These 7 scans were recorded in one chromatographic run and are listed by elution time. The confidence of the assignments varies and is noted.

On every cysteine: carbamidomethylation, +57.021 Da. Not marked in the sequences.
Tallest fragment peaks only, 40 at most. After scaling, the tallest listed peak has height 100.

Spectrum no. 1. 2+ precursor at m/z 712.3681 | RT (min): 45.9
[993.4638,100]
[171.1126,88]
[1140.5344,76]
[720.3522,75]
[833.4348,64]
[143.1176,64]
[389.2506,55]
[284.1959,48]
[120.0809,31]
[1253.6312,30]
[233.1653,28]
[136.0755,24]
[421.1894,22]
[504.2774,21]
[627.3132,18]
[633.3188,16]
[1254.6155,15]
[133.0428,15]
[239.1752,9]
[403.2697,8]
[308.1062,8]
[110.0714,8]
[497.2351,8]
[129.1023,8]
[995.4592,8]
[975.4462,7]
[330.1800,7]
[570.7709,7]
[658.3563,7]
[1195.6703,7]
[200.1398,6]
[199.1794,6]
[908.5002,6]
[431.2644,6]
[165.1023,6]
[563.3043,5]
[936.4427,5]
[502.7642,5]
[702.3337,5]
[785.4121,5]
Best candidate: AVLFCLSEDKKN (very high)
Bonds covered: 8 of 11 | Protein match: Cofilin-1 (CFL1, P23528) | Protein positions: 35-46 | Species: Homo sapiens | Precursor neutral mass: 1422.722 Da
Ion assignments: F immonium (120.0809), C(cam) immonium (133.0428), a_2 (143.1176), b_2 (171.1126), b_3 (284.1959), internal-FC (308.1062), y_3 (389.2506), a_4 (403.2697), internal-LFC (421.1894), b_4 (431.2644), y_8(2+) (497.2351), y_4 (504.2774), y_9(2+) (570.7709), y_10(2+) (627.3132), y_5 (633.3188), y_6 (720.3522), y_7 (833.4348), y_8-H2O (975.4462), y_8 (993.4638), y_9 (1140.5344)

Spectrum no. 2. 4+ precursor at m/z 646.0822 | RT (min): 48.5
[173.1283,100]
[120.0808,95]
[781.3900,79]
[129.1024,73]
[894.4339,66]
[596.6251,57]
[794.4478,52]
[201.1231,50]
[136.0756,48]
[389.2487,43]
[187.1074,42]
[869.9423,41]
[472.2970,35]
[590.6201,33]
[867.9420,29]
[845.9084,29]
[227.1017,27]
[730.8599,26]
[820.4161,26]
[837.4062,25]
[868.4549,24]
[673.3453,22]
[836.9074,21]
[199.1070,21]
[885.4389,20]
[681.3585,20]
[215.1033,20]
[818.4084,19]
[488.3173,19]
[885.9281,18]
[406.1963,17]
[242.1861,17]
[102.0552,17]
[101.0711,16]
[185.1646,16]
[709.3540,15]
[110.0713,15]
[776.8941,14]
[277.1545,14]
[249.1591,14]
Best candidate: IKIYEFPETDDEEEN(deam)KLVKKI (low)
Precursor neutral mass: 2580.300 Da
Ion assignments: F immonium (120.0808), Y immonium (136.0756), y_15(3+) (596.6251), y_12(2+) (730.8599), y_13(2+) (781.3900), y_14-H2O(2+) (836.9074), y_14-H2O(2+) isotope (837.4062), y_14(2+) (845.9084), y_15-NH3(2+) (885.9281), y_15(2+) (894.4339)

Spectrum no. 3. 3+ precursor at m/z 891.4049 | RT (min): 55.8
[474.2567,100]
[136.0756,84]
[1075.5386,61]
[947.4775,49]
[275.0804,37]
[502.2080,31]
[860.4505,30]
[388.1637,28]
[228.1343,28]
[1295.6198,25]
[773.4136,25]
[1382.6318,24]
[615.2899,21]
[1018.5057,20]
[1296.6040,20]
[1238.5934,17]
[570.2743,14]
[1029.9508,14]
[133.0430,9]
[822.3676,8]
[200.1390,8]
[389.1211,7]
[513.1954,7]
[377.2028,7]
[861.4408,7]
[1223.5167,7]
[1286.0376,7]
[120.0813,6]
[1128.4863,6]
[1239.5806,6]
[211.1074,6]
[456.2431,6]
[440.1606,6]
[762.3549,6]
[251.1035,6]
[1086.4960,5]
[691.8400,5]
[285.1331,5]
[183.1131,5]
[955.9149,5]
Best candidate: INCNIFSYDYSGYGASSGKPTEKN (very high)
Bonds covered: 13 of 23 | Protein match: Alpha/beta hydrolase domain-containing protein 17B (ABHD17B, Q5VST6) | Protein positions: 118-141 | Species: Homo sapiens | Precursor neutral mass: 2671.193 Da
Ion assignments: F immonium (120.0813), C(cam) immonium (133.0430), Y immonium (136.0756), a_2 (200.1390), b_2-NH3 (211.1074), b_2 (228.1343), internal-SY (251.1035), internal-NC (275.0804), b_3 (388.1637), internal-NCN (389.1211), internal-KPTE (456.2431), b_4 (502.2080), internal-FSYD (513.1954), b_5 (615.2899), y_14(2+) (691.8400), b_6 (762.3549), y_7 (773.4136), y_16-NH3(2+) (822.3676), y_8 (860.4505), y_9 (947.4775), y_18(2+) (955.9149), y_10 (1018.5057), y_11 (1075.5386), y_12 (1238.5934), y_13 (1295.6198), y_14 (1382.6318)

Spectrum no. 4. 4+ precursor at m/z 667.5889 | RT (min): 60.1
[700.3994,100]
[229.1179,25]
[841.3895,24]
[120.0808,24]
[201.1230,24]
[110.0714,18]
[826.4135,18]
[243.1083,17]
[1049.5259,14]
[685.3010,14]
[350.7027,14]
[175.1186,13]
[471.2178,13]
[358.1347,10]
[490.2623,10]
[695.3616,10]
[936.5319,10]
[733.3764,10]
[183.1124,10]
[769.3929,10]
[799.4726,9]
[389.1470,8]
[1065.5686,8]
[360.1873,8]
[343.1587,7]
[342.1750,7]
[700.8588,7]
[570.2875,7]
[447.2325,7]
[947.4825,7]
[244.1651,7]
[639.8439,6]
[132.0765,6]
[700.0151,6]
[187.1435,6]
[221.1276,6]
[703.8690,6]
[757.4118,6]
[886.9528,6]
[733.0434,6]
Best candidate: LLDN(deam)QVGFKNMQNVEHVPLSLDR (low); else LLDNQ(deam)VGFKNMQNVEHVPLSLDR (very low); else LLDNQVGFKNMQNVEHVPLSLDR as its M+1 isotope (very low)
Protein match: Proteasome subunit beta type-1 (PSMB1, P20618) | Protein positions: 176-198 | Species: Homo sapiens | Precursor neutral mass: 2666.326 Da
Ion assignments (top candidate): H immonium (110.0714), F immonium (120.0808), y_1 (175.1186), internal-LS-H2O (183.1124), internal-LS (201.1230), internal-LD (229.1179), internal-QN (243.1083), internal-QNV (342.1750), internal-N(deam)QV (343.1587), y_6(2+) (350.7027), internal-GFKN (447.2325), internal-QNVE (471.2178), y_4 (490.2623), y_11(2+) (639.8439), y_12-NH3(2+) (695.3616), y_6 (700.3994), y_12(2+) (703.8690), y_13(2+) (769.3929), y_7 (799.4726), y_14(2+) (826.4135), y_8 (936.5319), y_9 (1065.5686)

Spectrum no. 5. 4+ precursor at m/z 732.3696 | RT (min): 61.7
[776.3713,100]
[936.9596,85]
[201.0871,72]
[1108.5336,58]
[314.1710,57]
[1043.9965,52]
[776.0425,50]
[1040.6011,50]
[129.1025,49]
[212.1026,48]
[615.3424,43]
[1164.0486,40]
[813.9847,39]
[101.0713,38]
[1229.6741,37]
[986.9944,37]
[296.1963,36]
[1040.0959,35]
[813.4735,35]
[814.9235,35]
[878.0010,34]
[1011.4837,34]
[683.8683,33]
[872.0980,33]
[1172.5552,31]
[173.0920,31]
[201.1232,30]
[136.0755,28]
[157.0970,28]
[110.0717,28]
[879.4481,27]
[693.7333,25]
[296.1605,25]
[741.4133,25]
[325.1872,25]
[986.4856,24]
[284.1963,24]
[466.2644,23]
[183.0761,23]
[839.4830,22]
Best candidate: EALLGVQEDVDEYVKLGHEEQ(deam)QKRL (low); else EALLGVQEDVDEYVKLGHEEQQ(deam)KRL (low)
Protein match: Reticulocalbin-2 (RCN2, Q14257) | Protein positions: 42-66 | Species: Homo sapiens | Precursor neutral mass: 2925.449 Da
Ion assignments (top candidate): Q immonium (101.0713), H immonium (110.0717), Y immonium (136.0755), a_2 (173.0920), b_2-H2O (183.0761), b_2 (201.0871), internal-LLG (284.1963), b_3-H2O (296.1605), b_3 (314.1710), b_5-H2O (466.2644), y_11(2+) (683.8683), y_13(2+) (814.9235), y_14(2+) (879.4481), y_15(2+) (936.9596), y_16(2+) (986.4856), y_16(2+) isotope (986.9944), y_17(2+) (1043.9965), y_18(2+) (1108.5336), y_19-NH3(2+) (1164.0486), y_19(2+) (1172.5552)

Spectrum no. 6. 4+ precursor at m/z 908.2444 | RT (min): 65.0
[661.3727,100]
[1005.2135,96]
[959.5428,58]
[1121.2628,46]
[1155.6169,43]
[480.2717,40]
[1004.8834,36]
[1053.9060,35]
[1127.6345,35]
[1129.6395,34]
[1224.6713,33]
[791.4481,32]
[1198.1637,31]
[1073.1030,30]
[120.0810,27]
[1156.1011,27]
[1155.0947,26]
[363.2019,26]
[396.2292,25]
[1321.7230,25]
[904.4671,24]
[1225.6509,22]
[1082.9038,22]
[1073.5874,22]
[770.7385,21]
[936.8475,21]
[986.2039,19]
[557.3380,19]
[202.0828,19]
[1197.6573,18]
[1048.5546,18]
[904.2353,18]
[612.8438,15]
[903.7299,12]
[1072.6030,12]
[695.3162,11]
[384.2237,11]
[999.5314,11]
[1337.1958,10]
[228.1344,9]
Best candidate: VGINSFGFGGSNVHIILRPNTQPPPAPAPHATLPR (high)
Bonds covered: 12 of 34 | Protein match: Fatty acid synthase (FASN, P49327) | Protein positions: 388-422 | Species: Homo sapiens | Precursor neutral mass: 3628.948 Da
Ion assignments: F immonium (120.0810), internal-NS (202.0828), internal-IN (228.1344), internal-PPPA (363.2019), b_4 (384.2237), y_7(2+) (396.2292), y_9(2+) (480.2717), y_5 (557.3380), y_12(2+) (612.8438), y_13(2+) (661.3727), y_7 (791.4481), prec-H2O(4+) (903.7299), y_27(3+) (936.8475), y_9 (959.5428), y_29(3+) (1004.8834), y_29(3+) isotope (1005.2135), y_30(3+) (1053.9060), y_20(2+) (1072.6030), y_31(3+) (1082.9038), y_11 (1127.6345), b_22(2+) (1155.0947), y_22(2+) (1197.6573), y_22(2+) isotope (1198.1637), y_12 (1224.6713), y_13 (1321.7230)

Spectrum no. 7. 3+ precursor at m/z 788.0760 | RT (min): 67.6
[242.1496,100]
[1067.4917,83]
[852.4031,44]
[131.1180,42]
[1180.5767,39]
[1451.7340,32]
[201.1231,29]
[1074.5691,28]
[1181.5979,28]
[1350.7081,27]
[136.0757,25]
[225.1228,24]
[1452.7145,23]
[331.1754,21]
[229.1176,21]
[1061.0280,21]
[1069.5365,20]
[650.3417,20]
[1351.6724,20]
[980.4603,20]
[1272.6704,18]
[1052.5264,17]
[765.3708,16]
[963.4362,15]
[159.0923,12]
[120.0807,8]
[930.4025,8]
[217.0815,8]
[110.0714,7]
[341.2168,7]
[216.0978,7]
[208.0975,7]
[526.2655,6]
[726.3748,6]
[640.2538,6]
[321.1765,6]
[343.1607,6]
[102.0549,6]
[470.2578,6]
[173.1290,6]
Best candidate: LQVELDNVTGLLSQ(deam)SDSKSSKL (high)
Bonds covered: 7 of 21 | Protein match: Myosin-9 (MYH9, P35579) | Protein positions: 1278-1299 | Species: Homo sapiens | Precursor neutral mass: 2361.206 Da
Ion assignments: E immonium (102.0549), b_2-NH3 (225.1228), b_2 (242.1496), b_3 (341.2168), internal-LDN (343.1607), b_4 (470.2578), y_14(2+) (726.3748), b_10-NH3 (1052.5264), y_20(2+) (1061.0280), b_10 (1069.5365), y_11 (1180.5767), y_13 (1350.7081), y_14 (1451.7340)

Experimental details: The sample was taken from Homo sapiens. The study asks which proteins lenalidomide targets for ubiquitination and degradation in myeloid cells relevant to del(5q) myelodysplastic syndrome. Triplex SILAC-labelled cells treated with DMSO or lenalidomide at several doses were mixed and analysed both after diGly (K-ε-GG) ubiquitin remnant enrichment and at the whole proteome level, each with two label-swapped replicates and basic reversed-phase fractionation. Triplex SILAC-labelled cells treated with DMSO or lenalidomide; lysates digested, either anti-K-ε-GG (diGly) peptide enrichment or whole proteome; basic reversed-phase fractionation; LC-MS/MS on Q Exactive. Recorded for this sample: extract: diGly (K-epsilon-GG) ubiquitin remnant enrichment; method: triplex SILAC (light/medium/heavy), basic reversed-phase fractionation, Q Exactive; silac mix: light lenalidomide 1 uM, medium lenalidomide 0.1 uM, heavy DMSO; fraction: 1. Peptide fragmentation: HCD.